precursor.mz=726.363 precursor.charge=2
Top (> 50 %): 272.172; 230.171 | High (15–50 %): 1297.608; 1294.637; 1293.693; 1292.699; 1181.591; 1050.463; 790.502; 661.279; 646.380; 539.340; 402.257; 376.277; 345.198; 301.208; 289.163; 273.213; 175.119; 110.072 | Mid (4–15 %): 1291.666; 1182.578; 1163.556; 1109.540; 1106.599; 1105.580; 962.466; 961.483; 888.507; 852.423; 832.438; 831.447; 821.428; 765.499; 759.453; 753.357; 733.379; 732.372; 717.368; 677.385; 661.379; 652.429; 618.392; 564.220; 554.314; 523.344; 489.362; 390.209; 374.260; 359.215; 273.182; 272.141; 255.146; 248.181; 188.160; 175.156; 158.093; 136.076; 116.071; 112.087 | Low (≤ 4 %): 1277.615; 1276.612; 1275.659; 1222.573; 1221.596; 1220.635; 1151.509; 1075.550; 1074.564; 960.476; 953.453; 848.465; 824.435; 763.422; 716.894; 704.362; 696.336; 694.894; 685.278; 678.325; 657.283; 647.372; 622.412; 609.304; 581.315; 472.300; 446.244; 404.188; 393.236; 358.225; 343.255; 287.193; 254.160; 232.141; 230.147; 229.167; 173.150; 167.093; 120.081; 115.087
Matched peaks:
175.12  y1 +R
232.14  y2 +G
289.16  y3 +G
404.19  y4 +N[Deamidated]
564.22  y5 +C[Carbamidomethyl]
1050.46  y9
1151.51  y10 +T
301.21  b1 +[TMT6plex]-A
402.26  b2 +T
646.38  b4 +PF
759.45  b5 +I
888.51  b6 +E
1163.56  b8 +C[Carbamidomethyl]N[Deamidated]
1277.62  b10 +GG
158.09  y1-17
272.14  y3-17
273.21  a1
374.26  a2
717.37  precursor-18^2+
112.09  immonium R-17
120.08  immonium F
230.17  whole tag
Shortlist:
1) [TMT6plex]-ATPFIEC[Carbamidomethyl]N[Deamidated]GGR (confidence 0.99)
Modifications: a TMT 6/10/11-plex tag on the N-terminus, carbamidomethylation on C7 and deamidation on N8; Molecular formula: C59[13C]4H99N16[15N]O20S; Intensity explained: 33%; Cleavages seen: 9 of 10; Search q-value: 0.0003; Source protein: Collagen alpha-2(IV) chain (COL4A2, P08572); Position in protein: 1652-1662; Organism: Homo sapiens; Observed mass: 1450.711 Da; Stretches of unproven order: P3-F4

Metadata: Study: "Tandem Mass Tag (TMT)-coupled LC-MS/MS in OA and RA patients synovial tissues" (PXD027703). Species sampled: Homo sapiens. Experimental condition: run type: fraction series; material: synovial tissue; mixed groups: rheumatoid arthritis pools and osteoarthritis pools; extract: high pH reversed-phase peptide fraction. Proteins were cut into peptides with trypsin. Instrument: Q Exactive, HCD.